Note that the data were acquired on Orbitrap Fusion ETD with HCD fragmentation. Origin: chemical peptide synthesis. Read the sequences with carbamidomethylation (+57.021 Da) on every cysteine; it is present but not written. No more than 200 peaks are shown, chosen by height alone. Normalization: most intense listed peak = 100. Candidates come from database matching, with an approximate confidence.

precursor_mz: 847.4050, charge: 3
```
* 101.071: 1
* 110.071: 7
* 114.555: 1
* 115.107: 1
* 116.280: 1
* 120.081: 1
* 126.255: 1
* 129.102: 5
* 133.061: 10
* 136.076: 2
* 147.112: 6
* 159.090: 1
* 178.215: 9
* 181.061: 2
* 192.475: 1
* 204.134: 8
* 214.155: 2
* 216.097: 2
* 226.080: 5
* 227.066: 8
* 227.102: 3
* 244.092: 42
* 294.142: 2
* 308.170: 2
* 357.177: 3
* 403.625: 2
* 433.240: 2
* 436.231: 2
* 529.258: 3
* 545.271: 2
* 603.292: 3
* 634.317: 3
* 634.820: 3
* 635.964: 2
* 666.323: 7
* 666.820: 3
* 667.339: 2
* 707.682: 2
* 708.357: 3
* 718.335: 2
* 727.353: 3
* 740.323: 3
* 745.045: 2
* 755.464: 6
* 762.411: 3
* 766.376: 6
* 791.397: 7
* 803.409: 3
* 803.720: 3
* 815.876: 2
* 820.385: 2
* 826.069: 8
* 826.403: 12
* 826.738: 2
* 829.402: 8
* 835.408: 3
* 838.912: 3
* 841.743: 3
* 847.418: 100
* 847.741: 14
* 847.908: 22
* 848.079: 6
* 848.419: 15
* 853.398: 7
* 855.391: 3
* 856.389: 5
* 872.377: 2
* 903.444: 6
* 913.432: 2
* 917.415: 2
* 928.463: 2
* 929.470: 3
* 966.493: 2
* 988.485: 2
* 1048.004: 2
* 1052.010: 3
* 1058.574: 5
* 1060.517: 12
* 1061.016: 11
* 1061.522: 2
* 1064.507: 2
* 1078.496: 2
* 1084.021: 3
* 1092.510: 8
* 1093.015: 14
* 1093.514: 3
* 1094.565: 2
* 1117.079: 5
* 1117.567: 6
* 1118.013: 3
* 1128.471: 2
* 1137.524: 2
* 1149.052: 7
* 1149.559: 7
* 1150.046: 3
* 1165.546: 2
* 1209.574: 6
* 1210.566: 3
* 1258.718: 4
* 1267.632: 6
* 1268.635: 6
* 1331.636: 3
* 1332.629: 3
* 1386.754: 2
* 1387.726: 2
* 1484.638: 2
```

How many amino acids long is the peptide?
22 amino acid residues.

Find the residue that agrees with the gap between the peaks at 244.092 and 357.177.
Observed 113.085, residue mass 113.084, matched to leucine or isoleucine (L/I).

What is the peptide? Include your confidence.
DQLGSSFHSHLPELHM(+15.99)FQTQGK
Match probability: 0.99
Competing matches: -

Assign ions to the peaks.
101.071 imm Q, 110.071 imm H, 120.081 imm F, 129.102 y1-H2O+, 147.112 y1+, 204.134 y2+, 216.097 a2+, 226.080 b2-H2O+, 227.066 b2-NH3+, 227.102 internal PE, 244.092 b2+, 357.177 b3+, 433.240 y4+, 634.317 y11-CH4SO++, 634.820 y11-CH4SO++ isotope, 666.323 y11++, 666.820 y11++ isotope, 708.357 y6+, 718.335 b13++, 766.376 b14-NH3++, 791.397 y13++, 826.069 precursor-CH4SO+++, 826.403 precursor-CH4SO+++ isotope, 826.738 precursor-CH4SO+++ 2nd isotope, 841.743 precursor-NH3+++, 855.391 y7+, 872.377 b8+, 903.444 y15++, 928.463 y8-CH4SO+, 1060.517 y19-CH4SO++, 1061.016 y19-CH4SO++ isotope, 1061.522 y19-CH4SO++ 2nd isotope, 1078.496 b10-H2O+, 1084.021 y19-NH3++, 1092.510 y19++, 1093.015 y19++ isotope, 1093.514 y19++ 2nd isotope, 1149.052 y20++, 1149.559 y20++ isotope, 1150.046 y20++ 2nd isotope, 1209.574 b11+, 1210.566 b11+ isotope, 1267.632 y11-CH4SO+, 1268.635 y11-CH4SO+ isotope, 1331.636 y11+, 1332.629 y11+ isotope